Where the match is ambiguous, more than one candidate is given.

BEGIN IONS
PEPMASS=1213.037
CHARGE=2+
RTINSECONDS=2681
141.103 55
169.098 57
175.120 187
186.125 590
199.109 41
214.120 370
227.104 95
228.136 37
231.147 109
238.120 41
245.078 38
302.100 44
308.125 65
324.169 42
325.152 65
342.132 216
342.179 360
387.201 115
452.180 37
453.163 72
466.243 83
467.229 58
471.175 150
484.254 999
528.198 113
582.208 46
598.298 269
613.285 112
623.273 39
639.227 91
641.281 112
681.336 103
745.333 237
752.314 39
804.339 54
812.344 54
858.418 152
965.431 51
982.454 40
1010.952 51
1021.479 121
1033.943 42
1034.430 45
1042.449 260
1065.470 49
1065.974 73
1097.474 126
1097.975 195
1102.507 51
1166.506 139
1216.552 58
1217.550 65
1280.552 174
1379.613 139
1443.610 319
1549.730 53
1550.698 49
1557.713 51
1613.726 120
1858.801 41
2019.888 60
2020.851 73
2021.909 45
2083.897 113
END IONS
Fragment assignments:
- y(1), 175.120
- y(3), 387.201
- y(4), 484.254
- y(9), 1166.506
- y(10), 1280.552
- y(11), 1443.610
- y(13), 1613.726
- y(17), 2083.897
- y(17) 2+, 1042.449
- b(2), 214.120
- b(3), 342.179
- b(7), 812.344
- b(9), 982.454
- y(4)-H2O, 466.243
- y(4)-NH3, 467.229
- y(17)-NH3 2+, 1033.943
- y(18)-H2O 2+, 1097.474
- b(3)-H2O, 324.169
- b(3)-NH3, 325.152
- b(9)-NH3, 965.431
- b(17)-H2O, 2020.851
- a(2), 186.125
- internal PE-CO, 199.109
- internal PE, 227.104
- internal VQ, 228.136
- internal ED, 245.078
- internal DEG, 302.100
- internal PED, 342.132
- internal PEDE, 471.175
- internal PEDEG, 528.198
- internal PEDEGI, 641.281
- y(18)-H2O 2+ 13C, 1097.975
Rank 1: NVQPEDEGIYNC(cam)YIMN(deam)PPDR
Match confidence: tentative
Alternatives: NVQPEDEGIYN(deam)C(cam)YIMNPPDR (speculative)
The fragments leave the site open.
Protein match: Sodium channel regulatory subunit beta-2 (SCN2B, O60939); Position in protein: 116-135; Precursor neutral mass: 2424.059 Da

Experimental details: The biological source of the sample is Homo sapiens. Protease for the digest: trypsin. The experiment used HCD for fragmentation.